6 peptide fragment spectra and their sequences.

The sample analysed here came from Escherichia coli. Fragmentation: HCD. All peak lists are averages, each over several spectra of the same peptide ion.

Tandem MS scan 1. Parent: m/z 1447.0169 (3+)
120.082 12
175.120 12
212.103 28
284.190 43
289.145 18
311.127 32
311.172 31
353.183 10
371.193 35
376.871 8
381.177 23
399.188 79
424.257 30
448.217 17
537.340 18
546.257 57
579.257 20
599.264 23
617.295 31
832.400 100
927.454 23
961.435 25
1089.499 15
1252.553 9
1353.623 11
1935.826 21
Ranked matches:
  Q[Gln->pyro-Glu]TSVFAPNVLILDQNMTPSAFFPSSYFTYQEPGVMSADR | fairly confident, 90%
Peak identities: 120.082: Imm-F | 175.120: y1 | 212.103: int(PN) | 311.172: int(PNV) | 371.193: a4 | 381.177: b4-18 | 399.188: b4 | 424.257: int(PNVL) | 448.217: y4 | 537.340: int(PNVLI) | 546.257: b5 | 579.257: y5 | 617.295: b6 | 832.400: y8 | 927.454: b9 | 961.435: y9 | 1089.499: y10 | 1252.553: y11 | 1353.623: y12

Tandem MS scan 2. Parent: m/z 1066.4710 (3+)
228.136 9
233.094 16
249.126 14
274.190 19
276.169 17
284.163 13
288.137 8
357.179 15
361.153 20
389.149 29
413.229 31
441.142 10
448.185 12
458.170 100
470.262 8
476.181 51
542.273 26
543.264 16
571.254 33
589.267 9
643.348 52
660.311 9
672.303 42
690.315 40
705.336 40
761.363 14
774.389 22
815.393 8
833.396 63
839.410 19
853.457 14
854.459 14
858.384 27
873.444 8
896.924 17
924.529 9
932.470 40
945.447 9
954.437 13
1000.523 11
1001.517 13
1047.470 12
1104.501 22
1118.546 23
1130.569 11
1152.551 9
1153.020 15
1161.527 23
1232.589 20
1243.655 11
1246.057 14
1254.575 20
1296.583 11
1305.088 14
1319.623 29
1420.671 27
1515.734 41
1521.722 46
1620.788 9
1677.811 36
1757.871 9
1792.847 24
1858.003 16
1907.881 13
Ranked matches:
  Q[Gln->pyro-Glu]NYSLTWNGGWDN[Deamidated]GVTTSNWVQYEHTR | confident, 99%
Peak identities: 228.136: int(VQ) | 276.169: y2 | 288.137: int(TW) | 361.153: a3 | 389.149: b3 | 413.229: y3 | 448.185: a4 | 458.170: b4-18 | 476.181: b4 | 542.273: y4 | 571.254: b5-18 | 589.267: b5 | 660.311: y10^2+ | 672.303: b6-18 | 690.315: b6 | 705.336: y5 | 761.363: y12^2+ | 815.393: y6-18 | 833.396: y6 | 839.410: y14^2+ | 858.384: b7-18 | 896.924: y15^2+ | 932.470: y7 | 954.437: y16^2+ | 1047.470: b9 | 1118.546: y8 | 1161.527: y20^2+ | 1232.589: y9 | 1246.057: y21-17^2+ | 1296.583: y22-17^2+ | 1305.088: y22^2+ | 1319.623: y10 | 1420.671: y11 | 1521.722: y12 | 1620.788: y13 | 1677.811: y14 | 1792.847: y15 | 1907.881: y16

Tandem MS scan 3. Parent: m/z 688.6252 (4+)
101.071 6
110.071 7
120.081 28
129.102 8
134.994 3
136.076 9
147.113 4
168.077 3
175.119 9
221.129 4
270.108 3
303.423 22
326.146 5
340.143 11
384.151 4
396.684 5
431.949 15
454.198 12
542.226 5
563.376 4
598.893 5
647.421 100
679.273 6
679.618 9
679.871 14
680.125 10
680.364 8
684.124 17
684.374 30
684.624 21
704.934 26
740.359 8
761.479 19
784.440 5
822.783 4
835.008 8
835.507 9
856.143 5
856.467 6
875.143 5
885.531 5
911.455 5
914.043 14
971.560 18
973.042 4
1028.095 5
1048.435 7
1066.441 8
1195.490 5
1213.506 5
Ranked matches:
  QGTDTGHLN[Deamidated]GTFLDPALIKRVEIVR | confident, 99%
Peak identities: 101.071: a1 | 110.071: Imm-H | 120.081: Imm-F | 168.077: b2-18 | 175.119: y1 | 270.108: b3-17 | 340.143: b7-18^2+ | 384.151: b4-18 | 396.684: b8-18^2+ | 431.949: y11^3+ | 454.198: b9-18^2+ | 563.376: y9^2+ | 598.893: y10^2+ | 647.421: y11^2+ | 679.273: b7-18 | 684.124: precursor-18^4+ | 684.374: precursor-17^4+ | 684.624: precursor-17^4+ isotope | 704.934: y12^2+ | 761.479: y13^2+ | 835.008: y14^2+ | 835.507: y14^2+ isotope | 856.143: y23^3+ | 856.467: y23^3+ isotope | 875.143: y24^3+ | 885.531: y15^2+ | 914.043: y16^2+ | 971.560: y17^2+ | 1028.095: y18^2+ | 1066.441: b11-17 | 1213.506: b12-17

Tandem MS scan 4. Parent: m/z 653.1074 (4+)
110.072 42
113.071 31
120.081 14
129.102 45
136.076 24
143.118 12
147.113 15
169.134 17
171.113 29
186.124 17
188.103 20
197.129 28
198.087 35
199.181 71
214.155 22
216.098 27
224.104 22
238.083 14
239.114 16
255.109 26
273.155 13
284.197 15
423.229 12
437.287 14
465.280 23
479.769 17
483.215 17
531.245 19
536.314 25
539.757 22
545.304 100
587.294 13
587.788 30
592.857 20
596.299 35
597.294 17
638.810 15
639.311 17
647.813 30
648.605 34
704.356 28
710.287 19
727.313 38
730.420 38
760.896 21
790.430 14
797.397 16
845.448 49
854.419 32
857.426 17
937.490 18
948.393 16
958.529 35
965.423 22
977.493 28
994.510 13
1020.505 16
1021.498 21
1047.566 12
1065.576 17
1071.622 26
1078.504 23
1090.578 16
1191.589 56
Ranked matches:
  QIDIRGMGPENTLILIDGKPVSSR | fairly confident, 90%
Peak identities: 214.155: a2 | 273.155: y5^2+ | 423.229: y8^2+ | 479.769: y9^2+ | 536.314: y10^2+ | 545.304: y5 | 592.857: y11^2+ | 597.294: b11-18^2+ | 647.813: b12-18^2+ | 648.605: precursor-18^4+ | 704.356: b13-18^2+ | 730.420: y7 | 760.896: b14-18^2+ | 797.397: b7-17 | 845.448: y8 | 854.419: b8-17 | 958.529: y9 | 1071.622: y10

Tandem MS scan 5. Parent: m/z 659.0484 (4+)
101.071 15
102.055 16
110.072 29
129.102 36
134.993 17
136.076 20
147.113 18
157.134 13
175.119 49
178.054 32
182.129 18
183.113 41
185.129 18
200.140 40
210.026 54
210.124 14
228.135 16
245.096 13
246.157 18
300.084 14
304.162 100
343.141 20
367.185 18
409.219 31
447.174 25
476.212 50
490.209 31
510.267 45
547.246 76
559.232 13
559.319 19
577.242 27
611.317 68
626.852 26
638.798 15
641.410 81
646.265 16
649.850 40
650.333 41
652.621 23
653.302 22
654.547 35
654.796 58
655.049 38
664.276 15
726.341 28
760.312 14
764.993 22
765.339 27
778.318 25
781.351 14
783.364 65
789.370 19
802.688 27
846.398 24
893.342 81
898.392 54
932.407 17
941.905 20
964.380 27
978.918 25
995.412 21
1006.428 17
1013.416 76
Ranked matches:
  QVIDASHAEGKWTGM[Oxidation]C[Carbamidomethyl]GELAGDER | fairly confident, 90%
Peak identities: 101.071: a1 | 102.055: Imm-E | 110.072: Imm-H | 175.119: y1 | 200.140: a2 | 210.124: b2-18 | 228.135: b2 | 304.162: y2 | 367.185: b7-18^2+ | 476.212: y4 | 547.246: y5 | 654.547: precursor-18^4+ | 654.796: precursor-17^4+ | 655.049: precursor-17^4+ isotope | 764.993: y21^3+ | 765.339: y21^3+ isotope | 789.370: y7 | 802.688: y22^3+ | 846.398: y8 | 941.905: y17^2+ | 978.918: b18-17^2+ | 1006.428: y9

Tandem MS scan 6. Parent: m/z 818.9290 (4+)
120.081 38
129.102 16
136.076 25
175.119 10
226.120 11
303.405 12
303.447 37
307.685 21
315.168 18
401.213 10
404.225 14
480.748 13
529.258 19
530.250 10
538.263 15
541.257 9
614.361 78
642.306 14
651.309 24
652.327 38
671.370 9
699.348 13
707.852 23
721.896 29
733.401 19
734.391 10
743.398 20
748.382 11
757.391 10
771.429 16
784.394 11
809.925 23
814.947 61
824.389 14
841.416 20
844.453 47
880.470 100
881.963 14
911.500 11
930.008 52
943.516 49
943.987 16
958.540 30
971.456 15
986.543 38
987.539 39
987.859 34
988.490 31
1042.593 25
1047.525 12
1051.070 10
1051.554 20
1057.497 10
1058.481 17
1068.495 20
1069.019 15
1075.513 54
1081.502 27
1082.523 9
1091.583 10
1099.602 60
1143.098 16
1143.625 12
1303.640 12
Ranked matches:
  QEGREALGFSPELVMSVTGNKVVTEPLAGTR | confident, 99%
Peak identities: 120.081: Imm-F | 175.119: y1 | 307.685: y6^2+ | 401.213: int(TGNK) | 404.225: y4 | 529.258: b10-18^2+ | 538.263: b10^2+ | 614.361: y6 | 642.306: b12-18^2+ | 651.309: b12^2+ | 671.370: y13^2+ | 699.348: b13-17^2+ | 707.852: b13^2+ | 721.896: y14^2+ | 733.401: y21^3+ | 743.398: y7 | 748.382: b14-18^2+ | 757.391: b14^2+ | 771.429: y15^2+ | 784.394: b7 | 814.947: y16^2+ | 824.389: b8-17 | 841.416: b8 | 844.453: y8 | 880.470: y17^2+ | 930.008: y18^2+ | 943.516: y9 | 971.456: b9-17 | 986.543: y19^2+ | 988.490: b9 | 1042.593: y10 | 1047.525: a10 | 1051.070: y20^2+ | 1057.497: b10-18 | 1058.481: b10-17 | 1075.513: b10 | 1091.583: precursor^3+ | 1099.602: y21^2+ | 1143.098: y22^2+